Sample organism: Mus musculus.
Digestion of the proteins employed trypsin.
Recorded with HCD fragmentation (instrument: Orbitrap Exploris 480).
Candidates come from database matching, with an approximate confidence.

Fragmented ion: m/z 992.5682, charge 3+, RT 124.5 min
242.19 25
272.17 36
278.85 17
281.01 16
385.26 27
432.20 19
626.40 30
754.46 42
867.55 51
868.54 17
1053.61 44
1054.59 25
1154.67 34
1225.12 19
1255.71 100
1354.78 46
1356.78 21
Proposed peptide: LKPEIKDVTEQLNLVTTWLQLQIPR
P(correct): 0.90
Not ruled out: none
PTMs: none
Elemental formula: C136H227N35O39
Theoretical neutral mass: 2974.6855 Da
Precursor mass error: -0.9 ppm
Organism: Mus musculus
Precursor neutral mass: 2974.683 Da
Annotation: y(10) at 1255.71; y(7) at 867.55; y(11) at 1354.78; y(8) at 1053.61; y(6) at 754.46; y(2) at 272.17; y(9) at 1154.67; y(5) at 626.40; y(3) at 385.26; b(2) at 242.19